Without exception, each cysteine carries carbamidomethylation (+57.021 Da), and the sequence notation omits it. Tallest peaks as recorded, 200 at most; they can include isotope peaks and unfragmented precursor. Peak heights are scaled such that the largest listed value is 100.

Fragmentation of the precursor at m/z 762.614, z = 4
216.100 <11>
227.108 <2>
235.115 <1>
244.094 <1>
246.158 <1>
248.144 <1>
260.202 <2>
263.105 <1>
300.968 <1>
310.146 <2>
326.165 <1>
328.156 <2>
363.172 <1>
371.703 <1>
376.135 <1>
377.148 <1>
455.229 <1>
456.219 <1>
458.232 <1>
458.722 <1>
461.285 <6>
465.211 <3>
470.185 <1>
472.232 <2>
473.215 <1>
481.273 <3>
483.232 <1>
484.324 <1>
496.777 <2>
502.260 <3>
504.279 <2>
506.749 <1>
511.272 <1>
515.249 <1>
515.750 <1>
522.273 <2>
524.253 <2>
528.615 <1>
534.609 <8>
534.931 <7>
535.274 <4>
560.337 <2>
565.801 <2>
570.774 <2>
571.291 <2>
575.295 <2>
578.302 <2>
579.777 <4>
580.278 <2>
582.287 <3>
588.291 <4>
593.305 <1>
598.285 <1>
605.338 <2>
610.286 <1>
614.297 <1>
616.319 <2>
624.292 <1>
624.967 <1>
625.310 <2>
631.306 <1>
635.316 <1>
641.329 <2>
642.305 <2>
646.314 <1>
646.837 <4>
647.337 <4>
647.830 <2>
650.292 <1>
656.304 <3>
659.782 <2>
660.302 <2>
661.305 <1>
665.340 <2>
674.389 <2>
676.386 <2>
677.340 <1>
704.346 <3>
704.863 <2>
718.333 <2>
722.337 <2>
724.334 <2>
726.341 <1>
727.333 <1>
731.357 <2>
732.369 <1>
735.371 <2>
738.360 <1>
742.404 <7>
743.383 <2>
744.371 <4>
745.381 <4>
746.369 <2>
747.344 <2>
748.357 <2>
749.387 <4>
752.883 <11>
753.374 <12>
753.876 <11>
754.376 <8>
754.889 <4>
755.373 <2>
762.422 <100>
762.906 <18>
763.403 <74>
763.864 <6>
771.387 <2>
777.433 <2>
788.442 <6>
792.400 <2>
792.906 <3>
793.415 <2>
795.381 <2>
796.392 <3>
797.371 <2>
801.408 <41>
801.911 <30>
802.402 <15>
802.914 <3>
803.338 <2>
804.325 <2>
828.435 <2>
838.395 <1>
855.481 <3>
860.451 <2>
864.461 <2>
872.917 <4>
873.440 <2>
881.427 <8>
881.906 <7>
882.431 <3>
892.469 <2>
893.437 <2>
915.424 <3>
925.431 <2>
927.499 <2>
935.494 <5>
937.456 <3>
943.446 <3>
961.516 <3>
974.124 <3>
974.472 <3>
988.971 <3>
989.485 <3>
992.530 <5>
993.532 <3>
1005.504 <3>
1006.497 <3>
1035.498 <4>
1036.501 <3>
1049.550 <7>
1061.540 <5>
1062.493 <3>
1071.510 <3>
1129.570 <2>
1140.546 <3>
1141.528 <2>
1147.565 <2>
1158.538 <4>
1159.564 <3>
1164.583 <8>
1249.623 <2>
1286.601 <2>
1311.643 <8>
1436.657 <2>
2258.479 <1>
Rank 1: GAPETLHSMFSQCPPDYHHIHTEISR
Match probability: 0.90
Chemical formula: C132H195N39O41S2
Cleavages seen: 15 of 25
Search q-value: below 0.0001
Species: Homo sapiens
Neutral mass: 3046.427 Da
Stretches of unproven order: A2-T5, L6-M9, Y17-H18, E23-R26
Interpreted peaks: 310.146 internal PPD, 328.156 internal PET, 363.172 internal FSQ, 371.703 y6++, 376.135 internal SQC, 456.219 b5, 496.777 y8++, 502.260 y12+++, 504.279 y4, 534.609 y13+++, 570.774 b11-H2O++, 578.302 internal PETLH, 579.777 b11++, 580.278 b11++ isotope, 588.291 y5-NH3, 605.338 y5, 646.837 y10++, 647.337 y10++ isotope, 665.340 internal PETLHS, 704.346 y11++, 742.404 y6, 744.371 y12-NH3++, 748.357 y25++++, 752.883 y12++, 792.400 y13-H2O++, 792.906 y13-NH3++, 801.408 y13++, 801.911 y13++ isotope, 855.481 y7, 872.917 y14-NH3++, 881.427 y14++, 988.971 y16++, 992.530 y8, 993.532 y8 isotope, 1062.493 y17++, 1071.510 b10, 1140.546 b11-H2O, 1158.538 b11, 1286.601 b12

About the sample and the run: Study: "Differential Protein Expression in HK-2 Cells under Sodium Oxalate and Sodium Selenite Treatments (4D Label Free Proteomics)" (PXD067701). The sample was taken from Homo sapiens. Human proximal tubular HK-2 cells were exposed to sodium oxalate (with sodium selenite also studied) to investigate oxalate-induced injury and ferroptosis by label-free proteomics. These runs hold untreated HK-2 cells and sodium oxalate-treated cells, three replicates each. Sample details: strain: HK-2; material: cells; treatment: sodium oxalate. Peptides were generated by digestion with trypsin. Instrument: Q Exactive; fragmentation: HCD.